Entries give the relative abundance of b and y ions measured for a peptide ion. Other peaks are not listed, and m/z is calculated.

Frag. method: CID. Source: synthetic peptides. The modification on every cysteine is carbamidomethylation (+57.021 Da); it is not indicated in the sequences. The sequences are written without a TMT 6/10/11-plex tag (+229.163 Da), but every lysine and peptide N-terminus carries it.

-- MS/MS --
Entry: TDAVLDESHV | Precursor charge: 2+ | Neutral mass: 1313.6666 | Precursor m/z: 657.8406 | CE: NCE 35
255.145   23 (y2),
331.218   2 (b1),
342.177   18 (y3),
435.222   2 (y8(2+)),
446.245   32 (b2),
471.220   18 (y4),
517.282   11 (b3),
586.247   13 (y5),
599.301   100 (b9(2+)),
616.350   36 (b4),
699.331   7 (y6),
729.434   34 (b5),
798.399   2 (y7),
844.461   91 (b6),
869.436   17 (y8),
973.504   64 (b7),
984.463   2 (y9),
1060.536   96 (b8)

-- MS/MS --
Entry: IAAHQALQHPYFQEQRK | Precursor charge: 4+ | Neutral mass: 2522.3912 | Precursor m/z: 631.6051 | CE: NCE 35
311.697   3 (b4(2+)),
330.721   15 (y3(2+)),
343.254   2 (b1),
375.727   19 (b5(2+)),
376.276   15 (y1),
395.243   1 (y4(2+)),
400.566   1 (b9(3+)),
411.245   32 (b6(2+)),
414.291   3 (b2),
442.245   3 (y8(3+)),
459.272   4 (y5(2+)),
467.787   15 (b7(2+)),
485.328   8 (b3),
487.932   10 (y9(3+)),
530.618   3 (y10(3+)),
532.377   32 (y2),
532.806   8 (y6(2+)),
536.295   3 (b12(3+)),
568.312   7 (y11(3+)),
578.981   30 (b13(3+)),
591.991   13 (y12(3+)),
600.346   50 (b9(2+)),
614.338   22 (y7(2+)),
621.995   14 (b14(3+)),
622.387   23 (b4),
660.435   4 (y3),
662.864   100 (y8(2+)),
680.364   4 (y14(3+)),
704.043   3 (y15(3+)),
716.715   5 (b16(3+)),
727.722   5 (y16(3+)),
730.404   2 (b11(2+)),
731.394   40 (y9(2+)),
750.446   6 (b5),
789.478   12 (y4),
795.423   21 (y10(2+)),
803.938   2 (b12(2+)),
821.483   4 (b6),
851.965   19 (y11(2+)),
867.968   7 (b13(2+)),
887.484   16 (y12(2+)),
917.537   1 (y5),
932.489   13 (b14(2+)),
934.567   4 (b7),
951.513   2 (y13(2+)),
1062.626   4 (b8),
1064.605   1 (y6),
1324.721   1 (y8)

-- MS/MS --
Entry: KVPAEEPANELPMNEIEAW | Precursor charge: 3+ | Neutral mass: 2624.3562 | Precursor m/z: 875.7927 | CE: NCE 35
518.261   1 (y4),
556.839   6 (b6(2+)),
640.884   2 (b8(2+)),
697.906   3 (b9(2+)),
761.346   1 (y6),
762.427   11 (b10(2+)),
783.549   3 (b3),
818.969   100 (b11(2+)),
854.586   4 (b4),
933.016   6 (b13(2+)),
989.440   21 (y8),
990.037   10 (b14(2+)),
1054.559   10 (b15(2+)),
1102.524   3 (y9),
1111.101   13 (b16(2+)),
1175.622   11 (b17(2+)),
1211.140   10 (b18(2+))

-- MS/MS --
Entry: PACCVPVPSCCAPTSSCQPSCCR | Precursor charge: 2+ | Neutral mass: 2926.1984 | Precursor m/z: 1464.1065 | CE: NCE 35
558.291   7 (b3),
679.265   15 (y5),
718.321   36 (b4),
807.324   3 (y6),
817.390   58 (b5),
914.443   15 (b6),
957.855   2 (y16(2+)),
967.354   4 (y7),
1013.511   72 (b7),
1054.386   10 (y8),
1110.564   4 (b8),
1141.418   9 (y9),
1197.596   6 (b9),
1242.466   4 (y10),
1339.519   35 (y11),
1357.626   4 (b10),
1410.556   20 (y12),
1517.657   5 (b11),
1570.587   7 (y13),
1588.694   17 (b12),
1685.747   1 (b13),
1730.617   9 (y14),
1786.795   4 (b14),
1817.649   4 (y15),
1873.827   3 (b15),
1914.702   100 (y16),
1960.859   2 (b16)

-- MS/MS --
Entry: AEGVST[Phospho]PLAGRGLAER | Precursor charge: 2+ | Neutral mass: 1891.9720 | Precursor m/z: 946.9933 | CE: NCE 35
301.207   5 (b1),
375.199   2 (y3),
415.236   3 (y8(2+)),
430.250   23 (b2),
471.778   6 (y9(2+)),
487.271   11 (b3),
488.283   4 (y4),
520.304   5 (y10(2+)),
545.304   9 (y5),
586.340   16 (b4),
610.811   4 (y11(2+)),
654.327   2 (y12(2+)),
673.372   10 (b5),
674.845   5 (b11(2+)),
701.405   7 (y6),
703.356   3 (b12(2+)),
703.861   5 (y13(2+)),
732.372   11 (y14(2+)),
758.427   30 (y7),
759.898   39 (b13(2+)),
795.416   4 (b14(2+)),
796.893   12 (y15(2+)),
829.464   14 (y8),
854.386   11 (b6),
859.937   21 (b15(2+)),
951.439   2 (b7),
1039.601   100 (y10),
1064.523   5 (b8),
1135.560   6 (b9),
1192.581   5 (b10),
1220.615   2 (y11),
1307.647   8 (y12),
1348.682   7 (b11),
1405.704   3 (b12),
1406.715   4 (y13),
1463.737   11 (y14),
1518.788   8 (b13),
1589.825   2 (b14),
1592.779   3 (y15),
1718.868   15 (b15)

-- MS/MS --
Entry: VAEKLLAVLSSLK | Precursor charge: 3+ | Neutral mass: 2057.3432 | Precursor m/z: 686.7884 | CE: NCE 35
329.239   3 (b1),
376.276   27 (y1),
400.276   2 (b2),
443.792   7 (b4(2+)),
473.810   1 (y7(2+)),
489.360   14 (y2),
500.334   19 (b5(2+)),
529.318   8 (b3),
530.352   3 (y8(2+)),
556.876   49 (b6(2+)),
576.392   22 (y3),
586.894   4 (y9(2+)),
592.394   67 (b7(2+)),
641.929   100 (b8(2+)),
663.424   45 (y4),
698.471   40 (b9(2+)),
741.987   35 (b10(2+)),
765.523   6 (y10(2+)),
776.508   47 (y5),
785.503   7 (b11(2+)),
830.045   4 (y11(2+)),
842.045   6 (b12(2+)),
865.563   19 (y12(2+)),
875.576   15 (y6),
946.613   14 (y7),
1059.698   3 (y8),
1112.744   2 (b6),
1183.781   1 (b7),
1282.850   1 (b8)

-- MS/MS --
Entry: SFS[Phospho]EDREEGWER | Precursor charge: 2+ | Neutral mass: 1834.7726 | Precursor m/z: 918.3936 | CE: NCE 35
304.162   2 (y2),
317.202   4 (b1),
403.177   1 (y6(2+)),
464.271   18 (b2),
481.228   19 (y7(2+)),
490.241   14 (y3),
516.223   6 (b6(2+)),
538.741   4 (y8(2+)),
547.262   41 (y4),
580.745   2 (b7(2+)),
603.263   5 (y9(2+)),
631.269   4 (b3),
645.266   5 (b8(2+)),
673.777   9 (b9(2+)),
676.305   32 (y5),
686.762   13 (y10(2+)),
760.312   57 (b4),
766.816   11 (b10(2+)),
805.348   32 (y6),
831.338   29 (b11(2+)),
875.339   100 (b5),
961.449   86 (y7),
1031.440   10 (b6),
1076.476   15 (y8),
1160.482   11 (b7),
1205.518   8 (y9),
1289.525   28 (b8),
1346.546   5 (b9),
1372.516   2 (y10),
1519.585   3 (y11),
1532.626   3 (b10),
1661.668   16 (b11)